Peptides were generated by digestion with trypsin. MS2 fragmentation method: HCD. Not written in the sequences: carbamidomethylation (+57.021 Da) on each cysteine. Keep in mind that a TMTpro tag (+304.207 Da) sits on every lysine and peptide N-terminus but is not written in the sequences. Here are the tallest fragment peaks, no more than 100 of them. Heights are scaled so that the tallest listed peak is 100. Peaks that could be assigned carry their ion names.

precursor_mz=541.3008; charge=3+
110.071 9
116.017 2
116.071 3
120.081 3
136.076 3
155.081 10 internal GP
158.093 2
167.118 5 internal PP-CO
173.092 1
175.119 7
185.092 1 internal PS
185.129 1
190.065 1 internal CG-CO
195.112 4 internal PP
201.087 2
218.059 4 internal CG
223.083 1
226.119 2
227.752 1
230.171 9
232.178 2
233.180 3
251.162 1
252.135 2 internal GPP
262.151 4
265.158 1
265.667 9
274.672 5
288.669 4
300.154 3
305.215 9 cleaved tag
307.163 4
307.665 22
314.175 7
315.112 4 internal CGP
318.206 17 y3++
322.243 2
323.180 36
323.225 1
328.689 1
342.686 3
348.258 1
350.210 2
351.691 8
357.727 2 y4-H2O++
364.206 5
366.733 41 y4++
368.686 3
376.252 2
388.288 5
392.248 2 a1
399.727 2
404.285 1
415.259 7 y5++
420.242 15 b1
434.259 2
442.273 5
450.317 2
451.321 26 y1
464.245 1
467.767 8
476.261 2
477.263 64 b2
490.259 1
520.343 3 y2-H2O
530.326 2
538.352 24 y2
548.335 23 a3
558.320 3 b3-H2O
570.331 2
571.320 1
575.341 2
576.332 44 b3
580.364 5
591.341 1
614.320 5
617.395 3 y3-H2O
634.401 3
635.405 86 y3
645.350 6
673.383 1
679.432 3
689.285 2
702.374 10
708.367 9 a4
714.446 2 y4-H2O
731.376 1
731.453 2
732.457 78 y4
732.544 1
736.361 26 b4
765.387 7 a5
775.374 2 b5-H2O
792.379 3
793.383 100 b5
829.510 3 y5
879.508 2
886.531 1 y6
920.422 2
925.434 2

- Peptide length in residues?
  Length: 10 residues.

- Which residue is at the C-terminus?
  Lysine (K)

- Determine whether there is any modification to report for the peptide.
  No, none to report.

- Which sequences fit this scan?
  DGVCGPPPSK
Match probability: 99%

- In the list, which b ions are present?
  b1, b2, b3, b4 and b5.

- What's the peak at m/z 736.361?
  m/z 736.361 is due to b4, that is, the first 4 residues (DGVC), charge 1+.

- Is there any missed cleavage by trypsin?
  No missed cleavages.

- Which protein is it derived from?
  RNA cytosine C(5)-methyltransferase NSUN2 (NSUN2, Q08J23), residues 499 to 508.